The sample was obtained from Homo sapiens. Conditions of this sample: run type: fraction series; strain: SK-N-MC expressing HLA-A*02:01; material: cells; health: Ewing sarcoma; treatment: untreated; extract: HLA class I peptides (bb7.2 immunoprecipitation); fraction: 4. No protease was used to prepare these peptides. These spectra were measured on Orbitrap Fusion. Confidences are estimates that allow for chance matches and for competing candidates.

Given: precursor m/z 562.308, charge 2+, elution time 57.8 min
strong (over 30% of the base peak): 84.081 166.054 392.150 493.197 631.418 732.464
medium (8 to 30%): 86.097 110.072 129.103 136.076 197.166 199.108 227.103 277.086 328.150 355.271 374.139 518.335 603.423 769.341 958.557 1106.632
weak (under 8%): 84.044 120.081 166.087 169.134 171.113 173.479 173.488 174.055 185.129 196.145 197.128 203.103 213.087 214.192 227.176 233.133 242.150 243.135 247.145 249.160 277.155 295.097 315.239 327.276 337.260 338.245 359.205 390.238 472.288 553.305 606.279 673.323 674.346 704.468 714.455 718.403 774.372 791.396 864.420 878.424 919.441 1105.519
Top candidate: KILYITPEM(+15.99) - firm
Modified residues: oxidation on M9; Elemental formula: C52H86N10O15S; Intensity explained: 77%; Backbone bonds with an ion: 6 of 8; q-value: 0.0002; Protein's organism: Homo sapiens; Observed mass: 1122.601 Da; Order not shown by the fragments: K1-L3
Peak identities: Imm-E-H2O (84.044), Imm-K-NH3 (84.081), Imm-L/I (86.097), Imm-Y (136.076), y1 (166.054), TP-CO internal (171.113), TP internal (199.108), a2 (214.192), PE internal (227.103), IL internal (227.176), LY-CO internal (249.160), y2-H2O (277.086), LY internal (277.155), y2 (295.097), a3 (327.276), y3-CH4SO (328.150), b3-H2O (337.260), b3-NH3 (338.245), b3 (355.271), y3-H2O (374.139), ILY internal (390.238), y3 (392.150), y4 (493.197), b4 (518.335), prec-H2O++ (553.305), a5 (603.423), y5 (606.279), b5 (631.418), a6 (704.468), b6-H2O (714.455), b6 (732.464), y6 (769.341), y7-H2O (864.420), b8 (958.557)